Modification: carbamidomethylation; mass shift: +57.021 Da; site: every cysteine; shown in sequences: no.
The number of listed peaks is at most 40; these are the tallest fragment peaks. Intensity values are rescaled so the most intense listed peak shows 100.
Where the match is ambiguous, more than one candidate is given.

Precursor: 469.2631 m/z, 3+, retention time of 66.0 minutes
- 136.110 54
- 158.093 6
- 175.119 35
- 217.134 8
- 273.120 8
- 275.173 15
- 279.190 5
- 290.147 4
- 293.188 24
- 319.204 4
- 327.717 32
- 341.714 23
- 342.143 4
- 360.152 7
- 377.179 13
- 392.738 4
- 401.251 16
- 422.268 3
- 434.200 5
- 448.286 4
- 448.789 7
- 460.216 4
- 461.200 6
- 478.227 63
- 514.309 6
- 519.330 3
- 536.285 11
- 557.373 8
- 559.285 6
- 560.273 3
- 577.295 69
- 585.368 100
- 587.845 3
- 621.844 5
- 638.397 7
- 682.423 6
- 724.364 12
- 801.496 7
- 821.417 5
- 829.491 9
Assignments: a1 = 136.110 | y1-NH3 = 158.093 | y1 = 175.119 | y2-NH3 = 273.120 | y2 = 290.147 | b4^2 = 293.188 | b5^2 = 341.714 | y3-NH3 = 360.152 | y3 = 377.179 | K[Dimethyl:2H(4)]FN internal = 422.268 | y4-H2O = 460.216 | y4-NH3 = 461.200 | y4 = 478.227 | a4 = 557.373 | y5-H2O = 559.285 | y5-NH3 = 560.273 | y5 = 577.295 | b4 = 585.368 | y10^2 = 621.844 | b5 = 682.423 | y6 = 724.364 | a6 = 801.496 | y7 = 821.417 | b6 = 829.491
Best candidate: [Dimethyl:2H(4)]-MK[Dimethyl:2H(4)]FNPFVTSDR
Assignment confidence: 0.90
Alternative assignments: none
Formula: C64H92[2H]8N16O17S | Theoretical neutral mass: 1404.7675 Da | Error: -0.0 ppm | Intensity explained: 78% | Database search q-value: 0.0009 | Protein: Large ribosomal subunit protein uL24 (Rpl26, P61255) | Position in protein: 1-11 | Taxon: Mus musculus | Measured neutral mass: 1404.767 Da | Stretches of unproven order: K2-N4

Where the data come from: Sample species: Mus musculus. Recorded for this sample: strain: C57BL/6; material: primary cortical neurons (embryonic, 7 days in vitro); medium: neurobasal medium with B27; extract: N-terminal peptide enrichment (TAILS); fraction: fraction 2. Digestion of the proteins employed trypsin. The instrument in this experiment was LTQ Orbitrap; ions were fragmented by HCD.